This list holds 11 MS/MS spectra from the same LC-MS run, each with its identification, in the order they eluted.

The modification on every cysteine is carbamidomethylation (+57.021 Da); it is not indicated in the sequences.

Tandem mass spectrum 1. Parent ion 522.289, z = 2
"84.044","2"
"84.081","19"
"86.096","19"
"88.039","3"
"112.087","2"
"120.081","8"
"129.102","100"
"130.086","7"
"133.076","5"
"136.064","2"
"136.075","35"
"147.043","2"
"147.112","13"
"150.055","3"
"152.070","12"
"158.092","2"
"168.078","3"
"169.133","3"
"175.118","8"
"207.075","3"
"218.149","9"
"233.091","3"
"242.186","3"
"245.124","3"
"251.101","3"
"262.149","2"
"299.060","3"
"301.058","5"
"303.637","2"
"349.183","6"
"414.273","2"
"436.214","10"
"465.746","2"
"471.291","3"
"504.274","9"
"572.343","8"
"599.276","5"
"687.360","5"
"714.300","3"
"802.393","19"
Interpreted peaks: Imm-K-NH3 (84.081); Imm-L/I (86.096); Imm-D (88.039); y1-H2O (129.102); y1-NH3 (130.086); y1 (147.112); y2 (218.149); b2 (242.186); y4 (414.273); y9^2 (465.746); y5 (471.291); y6 (572.343); y7 (687.360); y8 (802.393)
Best hit: IKDDTGPVAK (99%)
Mods: none; Formula: C45H78N12O16; Protein's organism: Homo sapiens

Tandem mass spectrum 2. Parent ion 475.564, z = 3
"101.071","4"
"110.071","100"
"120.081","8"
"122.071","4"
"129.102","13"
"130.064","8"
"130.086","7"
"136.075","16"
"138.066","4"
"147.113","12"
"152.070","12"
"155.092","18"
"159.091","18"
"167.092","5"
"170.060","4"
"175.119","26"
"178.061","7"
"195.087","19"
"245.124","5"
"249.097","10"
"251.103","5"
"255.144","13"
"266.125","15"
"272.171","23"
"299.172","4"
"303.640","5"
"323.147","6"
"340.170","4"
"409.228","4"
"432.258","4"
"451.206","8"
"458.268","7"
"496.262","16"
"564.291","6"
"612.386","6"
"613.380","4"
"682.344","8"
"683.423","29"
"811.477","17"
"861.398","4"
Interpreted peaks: Imm-Q (101.071); Imm-H (110.071); a2 (167.092); y1 (175.119); b2 (195.087); y2-NH3 (255.144); y2 (272.171); b3 (323.147); b4 (451.206)
Best hit: HGQQCLKM(+15.99)PGPR (85%)
Mods: oxidation on M8; Formula: C58H97N21O17S2; Protein's organism: Homo sapiens
Looks chimeric with: HQAVQLPR (2+), giving b2 (266.125); b5 (564.291); y5 (612.386); y6 (683.423); y7 (811.477)

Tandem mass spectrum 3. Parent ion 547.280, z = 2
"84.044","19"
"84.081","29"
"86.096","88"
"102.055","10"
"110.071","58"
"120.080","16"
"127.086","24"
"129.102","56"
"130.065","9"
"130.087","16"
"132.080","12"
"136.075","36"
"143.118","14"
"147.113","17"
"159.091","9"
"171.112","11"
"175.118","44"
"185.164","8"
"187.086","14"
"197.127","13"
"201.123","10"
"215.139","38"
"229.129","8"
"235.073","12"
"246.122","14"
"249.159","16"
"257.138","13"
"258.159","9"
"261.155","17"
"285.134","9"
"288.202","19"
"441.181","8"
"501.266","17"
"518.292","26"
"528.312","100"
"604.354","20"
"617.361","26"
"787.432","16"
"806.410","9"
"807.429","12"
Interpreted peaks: Imm-E-H2O (84.044); Imm-L/I (86.096); a1 (102.055); y1 (175.118); a2 (215.139); y2 (288.202); y4-NH3 (501.266); y4 (518.292); y5 (617.361); y7-CH4SO (787.432)
Best hit: ELSM(+15.99)VTELR (99%)
Mods: oxidation on M4; Formula: C45H80N12O17S; Protein's organism: Homo sapiens

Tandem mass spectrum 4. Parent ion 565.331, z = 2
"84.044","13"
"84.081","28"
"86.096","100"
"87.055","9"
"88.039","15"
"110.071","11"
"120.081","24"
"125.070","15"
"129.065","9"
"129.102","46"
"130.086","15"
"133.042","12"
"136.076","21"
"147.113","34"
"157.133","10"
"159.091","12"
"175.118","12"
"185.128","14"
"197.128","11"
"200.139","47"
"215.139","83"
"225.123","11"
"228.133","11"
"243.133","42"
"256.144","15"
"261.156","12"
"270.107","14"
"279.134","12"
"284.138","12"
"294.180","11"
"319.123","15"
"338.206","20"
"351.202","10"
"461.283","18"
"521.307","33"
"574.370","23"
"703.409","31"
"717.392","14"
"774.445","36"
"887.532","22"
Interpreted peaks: Imm-E-H2O (84.044); Imm-K-NH3 (84.081); Imm-L/I (86.096); y1-H2O (129.102); y1-NH3 (130.086); y1 (147.113); LA-CO internal (157.133); LA internal (185.128); a2 (215.139); b2-H2O (225.123); b2 (243.133); b3-H2O (338.206); y4 (461.283); y5 (574.370); y6 (703.409); y7 (774.445); y8 (887.532)
Best hit: EILAELTGRK (99%)
Mods: none; Formula: C49H88N14O16; Protein's organism: Homo sapiens

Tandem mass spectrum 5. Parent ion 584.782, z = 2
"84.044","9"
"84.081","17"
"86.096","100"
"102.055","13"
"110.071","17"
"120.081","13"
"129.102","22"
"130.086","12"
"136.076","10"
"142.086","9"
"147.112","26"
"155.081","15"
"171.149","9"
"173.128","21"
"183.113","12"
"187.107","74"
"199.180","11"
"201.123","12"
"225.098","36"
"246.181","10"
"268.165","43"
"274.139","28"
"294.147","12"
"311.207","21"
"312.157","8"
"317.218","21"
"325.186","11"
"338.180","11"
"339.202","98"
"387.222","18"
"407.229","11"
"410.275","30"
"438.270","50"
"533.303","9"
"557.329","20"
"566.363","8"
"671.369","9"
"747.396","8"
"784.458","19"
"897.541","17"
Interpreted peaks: Imm-E-H2O (84.044); Imm-K-NH3 (84.081); Imm-L/I (86.096); Imm-E (102.055); y1-H2O (129.102); y1-NH3 (130.086); y1 (147.112); a2 (173.128); b2-H2O (183.113); b2 (201.123); y2 (294.147); b3-H2O (312.157); y3 (407.229)
Best hit: LSEMDSVLM(+15.99)K (90%)
Mods: oxidation on M9; Formula: C48H85N11O18S2; Protein's organism: Homo sapiens

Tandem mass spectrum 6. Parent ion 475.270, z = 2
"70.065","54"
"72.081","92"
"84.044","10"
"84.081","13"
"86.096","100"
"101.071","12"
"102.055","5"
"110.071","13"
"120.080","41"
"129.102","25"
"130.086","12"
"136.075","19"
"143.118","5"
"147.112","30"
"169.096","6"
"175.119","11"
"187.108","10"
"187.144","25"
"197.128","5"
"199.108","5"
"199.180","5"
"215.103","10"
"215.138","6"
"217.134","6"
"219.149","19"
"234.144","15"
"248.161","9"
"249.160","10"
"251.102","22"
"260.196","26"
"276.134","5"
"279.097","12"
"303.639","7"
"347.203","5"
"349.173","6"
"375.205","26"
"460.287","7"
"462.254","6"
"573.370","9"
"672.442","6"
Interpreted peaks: Imm-V (72.081); Imm-Q-NH3 (84.044); Imm-K-NH3 (84.081); Imm-L/I (86.096); Imm-Q (101.071); Imm-F (120.080); y1-H2O (129.102); y1-NH3 (130.086); y1 (147.112); a2 (219.149); y2 (234.144); FQ internal (276.134); a3 (347.203); y3 (349.173); b3 (375.205); y4 (462.254)
Best hit: VFQILDSK (99%)
Mods: none; Formula: C44H72N10O13; Protein's organism: Homo sapiens

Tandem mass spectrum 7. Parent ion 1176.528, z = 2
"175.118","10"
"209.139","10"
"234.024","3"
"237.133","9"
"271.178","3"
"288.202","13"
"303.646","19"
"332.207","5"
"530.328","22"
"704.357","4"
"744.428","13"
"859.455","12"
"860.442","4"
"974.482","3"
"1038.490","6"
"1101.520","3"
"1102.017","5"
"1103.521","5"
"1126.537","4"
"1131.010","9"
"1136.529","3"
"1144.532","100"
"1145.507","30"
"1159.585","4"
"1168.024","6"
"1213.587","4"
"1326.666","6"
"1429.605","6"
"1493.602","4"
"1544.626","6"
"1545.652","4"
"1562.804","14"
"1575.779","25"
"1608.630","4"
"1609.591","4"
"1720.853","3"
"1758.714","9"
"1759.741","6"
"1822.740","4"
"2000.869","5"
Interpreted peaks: y1 (175.118); y2-NH3 (271.178); y2 (288.202); y4 (530.328); y6 (744.428); y7 (859.455); y8 (974.482); y18^2 (1038.490); y9 (1103.521); prec-CH4SO^2 (1144.532); prec-NH3^2 (1168.024); b13-CH4SO (1429.605); b13 (1493.602); b14-CH4SO (1544.626); b14 (1608.630); b16 (1822.740)
Best hit: M(+15.99)ETASELGREEEDDVDLELR (90%)
Mods: oxidation on M1; Formula: C94H154N26O42S; Protein's organism: Homo sapiens

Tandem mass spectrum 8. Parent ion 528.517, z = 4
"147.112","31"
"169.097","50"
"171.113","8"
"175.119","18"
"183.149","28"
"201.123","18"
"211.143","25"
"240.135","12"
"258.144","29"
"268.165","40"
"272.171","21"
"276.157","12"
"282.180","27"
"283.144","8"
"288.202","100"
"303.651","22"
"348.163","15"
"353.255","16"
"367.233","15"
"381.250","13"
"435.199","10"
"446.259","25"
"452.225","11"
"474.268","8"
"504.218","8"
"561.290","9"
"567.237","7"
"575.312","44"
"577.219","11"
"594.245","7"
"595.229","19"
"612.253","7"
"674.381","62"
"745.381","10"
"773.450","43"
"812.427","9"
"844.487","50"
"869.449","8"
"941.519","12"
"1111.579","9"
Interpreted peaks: y1 (147.112); y2-H2O (258.144); y2 (276.157); b3-NH3 (348.163); b4-NH3 (435.199); y4 (446.259); b4 (452.225); y5 (561.290); b5-H2O (594.245); b5-NH3 (595.229); b5 (612.253); y6 (674.381)
Best hit: QVHSCLEGLREQLDGLEK (90%)
Mods: only the fixed ones; Formula: C88H147N27O31S; Protein's organism: Homo sapiens
Looks chimeric with: LPAVVTADLR (2+), giving y1 (175.119); b2 (211.143); b3 (282.180); y2 (288.202); b4 (381.250); y4 (474.268); y5 (575.312); y7 (773.450); y8 (844.487)

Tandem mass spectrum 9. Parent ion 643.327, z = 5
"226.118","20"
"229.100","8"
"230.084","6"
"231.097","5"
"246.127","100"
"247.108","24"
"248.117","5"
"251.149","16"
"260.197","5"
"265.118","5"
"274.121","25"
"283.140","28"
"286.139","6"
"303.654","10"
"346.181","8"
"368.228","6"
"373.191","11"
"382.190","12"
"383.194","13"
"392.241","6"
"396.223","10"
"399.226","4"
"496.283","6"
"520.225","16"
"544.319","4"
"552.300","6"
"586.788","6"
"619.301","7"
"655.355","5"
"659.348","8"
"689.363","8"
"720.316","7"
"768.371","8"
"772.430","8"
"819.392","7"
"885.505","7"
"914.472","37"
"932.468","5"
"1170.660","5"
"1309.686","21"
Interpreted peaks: PQ internal (226.118); a2 (246.127); HL internal (251.149); y2 (260.197); b2 (274.121); PGQ internal (283.140); VM(+15.99)V internal (346.181); b3 (373.191); LPGQ internal (396.223); b4 (520.225); y4 (552.300); b5 (619.301); y11^2 (655.355); y5 (689.363); PQHEYL internal (768.371); y7 (914.472); y11 (1309.686)
Best hit: CIVM(+15.99)VPQWGTHQTVHLPGQLPQHEYLK (90%)
Mods: oxidation on M4; Formula: C145H222N40O39S2; Protein's organism: Homo sapiens
Looks chimeric with: IDGLLIDQIQR (2+), giving b3 (286.139); b4 (399.226); y4 (544.319); y5 (659.348); y6 (772.430)

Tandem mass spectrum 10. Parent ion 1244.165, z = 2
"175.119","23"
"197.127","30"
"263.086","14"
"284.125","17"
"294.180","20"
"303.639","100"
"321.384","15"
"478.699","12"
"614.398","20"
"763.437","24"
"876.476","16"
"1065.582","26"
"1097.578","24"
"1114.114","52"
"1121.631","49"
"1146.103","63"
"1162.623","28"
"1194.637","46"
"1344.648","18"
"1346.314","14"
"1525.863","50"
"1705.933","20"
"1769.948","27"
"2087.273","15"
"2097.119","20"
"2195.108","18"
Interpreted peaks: y1 (175.119); b2 (197.127); b3 (294.180); y5 (614.398); y14^2 (763.437); y16-H2O^2 (876.476); y20-CH4SO^2 (1065.582); y20^2 (1097.578); y10 (1121.631); y21^2 (1146.103); y22^2 (1194.637); y14 (1525.863); y16 (1769.948); y19 (2097.119)
Best hit: VPPPPETPM(+15.99)PPPLPPTPDQVIVR (90%)
Mods: oxidation on M9; Formula: C115H183N27O32S; Protein's organism: Homo sapiens

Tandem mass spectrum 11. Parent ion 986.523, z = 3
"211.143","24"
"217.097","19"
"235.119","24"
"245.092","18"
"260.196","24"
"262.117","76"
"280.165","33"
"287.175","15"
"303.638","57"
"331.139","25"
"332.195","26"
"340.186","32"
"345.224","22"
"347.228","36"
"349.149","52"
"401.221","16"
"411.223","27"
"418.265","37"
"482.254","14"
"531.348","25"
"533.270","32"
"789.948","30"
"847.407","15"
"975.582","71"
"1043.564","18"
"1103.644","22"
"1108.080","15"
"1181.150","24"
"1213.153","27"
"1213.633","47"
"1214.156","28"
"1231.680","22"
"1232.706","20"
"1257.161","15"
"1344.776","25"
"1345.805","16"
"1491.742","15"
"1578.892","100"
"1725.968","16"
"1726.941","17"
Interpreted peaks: PL internal (211.143); PH internal (235.119); y2 (260.196); FN internal (262.117); FNS-H2O internal (331.139); b3 (332.195); PLE internal (340.186); y3 (347.228); FNS internal (349.149); PLEA internal (411.223); y4 (418.265); y5 (531.348); b5 (533.270); y14^2 (789.948); y9 (975.582); y19^2 (1043.564); y10 (1103.644); y20^2 (1108.080); y22-CH4SO^2 (1181.150); y22^2 (1213.153); y12 (1344.776); y14 (1578.892); y15 (1725.968)
Best hit: AIFNSPLEAAM(+15.99)AFPHLQQPSFLLASLK (99%)
Mods: oxidation on M11; Formula: C138H213N33O37S; Protein's organism: Homo sapiens

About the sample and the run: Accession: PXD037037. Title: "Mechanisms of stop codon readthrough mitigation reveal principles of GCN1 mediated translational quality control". Species listed for the study: Caenorhabditis elegans and Homo sapiens. The protease here was trypsin. How were the spectra acquired? On Q Exactive HF, using HCD.